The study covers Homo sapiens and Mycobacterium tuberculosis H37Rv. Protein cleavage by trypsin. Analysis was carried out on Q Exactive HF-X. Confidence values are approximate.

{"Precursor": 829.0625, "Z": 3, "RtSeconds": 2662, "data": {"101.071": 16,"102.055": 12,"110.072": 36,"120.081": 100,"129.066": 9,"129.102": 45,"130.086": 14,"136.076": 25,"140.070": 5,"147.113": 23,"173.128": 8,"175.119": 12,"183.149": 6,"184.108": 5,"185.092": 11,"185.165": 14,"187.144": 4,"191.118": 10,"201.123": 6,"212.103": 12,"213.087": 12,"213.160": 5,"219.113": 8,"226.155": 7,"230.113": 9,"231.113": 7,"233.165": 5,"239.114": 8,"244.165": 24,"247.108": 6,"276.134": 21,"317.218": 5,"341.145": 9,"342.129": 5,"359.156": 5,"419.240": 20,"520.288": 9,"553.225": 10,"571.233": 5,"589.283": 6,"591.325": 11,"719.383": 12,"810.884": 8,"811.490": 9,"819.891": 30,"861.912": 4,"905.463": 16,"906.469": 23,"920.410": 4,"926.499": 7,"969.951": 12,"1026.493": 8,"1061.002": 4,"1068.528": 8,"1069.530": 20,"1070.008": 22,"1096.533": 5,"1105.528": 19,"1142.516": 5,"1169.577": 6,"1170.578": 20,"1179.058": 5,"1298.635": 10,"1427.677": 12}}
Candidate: GAFASLSELHCDKLHVDPENFR
Confidence: 75%
Alternative assignments: none
Precursor neutral mass: 2484.166 Da
Peak labels:
| m/z | ion |
|---|---|
| 101.071 | a2 |
| 102.055 | imm(E) |
| 110.072 | imm(H) |
| 120.081 | imm(F) |
| 129.066 | b2 |
| 175.119 | y1 |
| 276.134 | b3 |
| 341.145 | int PEN |
| 342.129 | int DPE |
| 861.912 | y14^2 |
| 969.951 | y16^2 |
| 1026.493 | y17^2 |
| 1061.002 | y18-H2O^2 |
| 1070.008 | y18^2 |
| 1096.533 | y19-H2O^2 |
| 1105.528 | y19^2 |
| 1179.058 | y20^2 |